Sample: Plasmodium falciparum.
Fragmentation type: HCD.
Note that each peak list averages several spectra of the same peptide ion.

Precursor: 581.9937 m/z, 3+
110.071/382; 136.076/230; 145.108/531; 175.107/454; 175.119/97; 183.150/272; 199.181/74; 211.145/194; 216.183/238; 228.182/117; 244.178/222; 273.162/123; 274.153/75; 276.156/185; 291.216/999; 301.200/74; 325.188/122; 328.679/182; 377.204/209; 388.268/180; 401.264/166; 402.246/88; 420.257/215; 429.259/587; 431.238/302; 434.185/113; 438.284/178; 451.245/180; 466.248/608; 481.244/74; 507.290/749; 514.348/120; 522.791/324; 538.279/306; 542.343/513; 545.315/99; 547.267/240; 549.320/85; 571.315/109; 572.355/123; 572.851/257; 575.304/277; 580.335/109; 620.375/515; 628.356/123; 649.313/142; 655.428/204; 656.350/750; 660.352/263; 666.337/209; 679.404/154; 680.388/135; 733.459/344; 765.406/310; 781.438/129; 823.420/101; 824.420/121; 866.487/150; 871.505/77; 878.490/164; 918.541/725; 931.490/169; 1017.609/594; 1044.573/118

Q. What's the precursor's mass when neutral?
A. 1742.959 Da = 3 × (m/z − 1.00728).

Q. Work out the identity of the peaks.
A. 291.22 [y1]; 451.25 [y2]; 538.28 [y3]; 666.34 [y4]; 765.41 [y5]; 878.49 [y6]; 431.24 [b4]; 656.35 [b6]; 866.49 [b8]; 649.31 [y4-NH3]; 628.36 [a6]; 145.11 [tag ion]

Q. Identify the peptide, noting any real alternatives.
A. [+144.1021]-ASAGPQPLLVQSC[+57.0215]K[+144.1021] [99%]

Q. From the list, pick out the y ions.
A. y1, y2, y3, y4, y5 and y6.

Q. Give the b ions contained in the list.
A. b4, b6 and b8.